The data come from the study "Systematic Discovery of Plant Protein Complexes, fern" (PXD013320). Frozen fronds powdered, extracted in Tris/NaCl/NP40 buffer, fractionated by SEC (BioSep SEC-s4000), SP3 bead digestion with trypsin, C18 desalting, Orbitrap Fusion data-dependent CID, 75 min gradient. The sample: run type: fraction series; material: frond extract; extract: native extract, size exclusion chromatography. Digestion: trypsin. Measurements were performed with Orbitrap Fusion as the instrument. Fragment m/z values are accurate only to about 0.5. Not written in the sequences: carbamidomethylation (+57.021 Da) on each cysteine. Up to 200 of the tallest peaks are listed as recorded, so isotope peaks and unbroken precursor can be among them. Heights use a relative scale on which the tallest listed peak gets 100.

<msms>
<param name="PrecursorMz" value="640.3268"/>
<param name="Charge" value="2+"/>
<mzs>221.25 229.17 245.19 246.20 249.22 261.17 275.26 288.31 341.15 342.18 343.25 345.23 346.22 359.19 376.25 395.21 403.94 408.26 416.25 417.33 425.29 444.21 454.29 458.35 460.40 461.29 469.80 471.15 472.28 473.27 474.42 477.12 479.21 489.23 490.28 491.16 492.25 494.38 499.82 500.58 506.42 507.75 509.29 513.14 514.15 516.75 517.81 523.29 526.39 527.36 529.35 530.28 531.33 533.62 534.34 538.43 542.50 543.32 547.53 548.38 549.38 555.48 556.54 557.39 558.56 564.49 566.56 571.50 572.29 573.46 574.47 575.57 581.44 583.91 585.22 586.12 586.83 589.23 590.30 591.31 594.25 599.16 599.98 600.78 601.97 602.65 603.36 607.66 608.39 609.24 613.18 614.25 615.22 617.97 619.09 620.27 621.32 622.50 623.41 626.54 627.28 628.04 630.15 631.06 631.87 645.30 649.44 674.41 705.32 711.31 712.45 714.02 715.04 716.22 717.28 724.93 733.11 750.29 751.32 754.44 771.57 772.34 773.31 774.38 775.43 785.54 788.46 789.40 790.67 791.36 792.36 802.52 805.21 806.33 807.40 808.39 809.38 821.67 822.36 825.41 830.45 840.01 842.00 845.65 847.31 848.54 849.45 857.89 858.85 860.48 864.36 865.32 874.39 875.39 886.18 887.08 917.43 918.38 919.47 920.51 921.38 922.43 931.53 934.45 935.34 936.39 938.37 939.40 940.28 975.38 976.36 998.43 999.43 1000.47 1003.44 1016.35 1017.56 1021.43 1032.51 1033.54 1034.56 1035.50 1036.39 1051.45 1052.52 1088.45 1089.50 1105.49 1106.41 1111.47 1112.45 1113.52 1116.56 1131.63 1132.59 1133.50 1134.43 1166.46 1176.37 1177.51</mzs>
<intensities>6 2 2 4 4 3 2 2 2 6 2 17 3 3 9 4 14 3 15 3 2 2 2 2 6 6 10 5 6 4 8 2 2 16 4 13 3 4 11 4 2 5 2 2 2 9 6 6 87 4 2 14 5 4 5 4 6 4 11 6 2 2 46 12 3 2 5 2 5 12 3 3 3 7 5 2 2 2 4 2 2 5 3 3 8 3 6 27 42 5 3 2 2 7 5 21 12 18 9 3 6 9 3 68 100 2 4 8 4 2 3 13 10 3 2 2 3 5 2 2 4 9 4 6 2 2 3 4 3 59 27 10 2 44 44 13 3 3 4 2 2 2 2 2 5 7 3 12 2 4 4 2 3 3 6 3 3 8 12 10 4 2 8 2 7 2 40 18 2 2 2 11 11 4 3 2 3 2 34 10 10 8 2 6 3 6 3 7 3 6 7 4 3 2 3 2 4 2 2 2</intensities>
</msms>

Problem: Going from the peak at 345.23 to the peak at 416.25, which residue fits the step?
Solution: Delta = 71.02; match: alanine (A) (residue mass 71.04).

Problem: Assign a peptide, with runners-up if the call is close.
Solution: LDIM(ox)FNNAGIR
Estimated confidence: 0.99

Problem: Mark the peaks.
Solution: b3 = 342.18 | y3 = 345.23 | y4 = 416.25 | y4 M+1 = 417.33 | y8^2 = 469.80 | b4 = 489.23 | b4 M+1 = 490.28 | y9^2 = 526.39 | y5 = 530.28 | y5 M+1 = 531.33 | y6-NH3 = 627.28 | precursor-H2O^2 = 631.06 | b6 = 750.29 | b6 M+1 = 751.32 | y7-NH3 = 774.38 | y7-NH3 M+1 = 775.43 | y7 = 791.36 | y7 M+1 = 792.36 | b7-NH3 = 847.31 | b7 = 864.36 | b7 M+1 = 865.32 | b8-H2O = 917.43 | b8-NH3 = 918.38 | b8 = 935.34 | b8 M+1 = 936.39 | y8 = 938.37 | y8 M+1 = 939.40 | b9-NH3 = 975.38 | b9-NH3 M+1 = 976.36 | b10-NH3 = 1088.45 | b10-NH3 M+1 = 1089.50 | b10 = 1105.49 | b10 M+1 = 1106.41

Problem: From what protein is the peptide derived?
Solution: Uncharacterized protein (KP509_17G054700, A0A8T2SXY6), residues 86 to 96.

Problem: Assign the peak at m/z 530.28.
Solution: m/z 530.28 is identified as y5, representing the last 5 residues (NAGIR), charge 1+.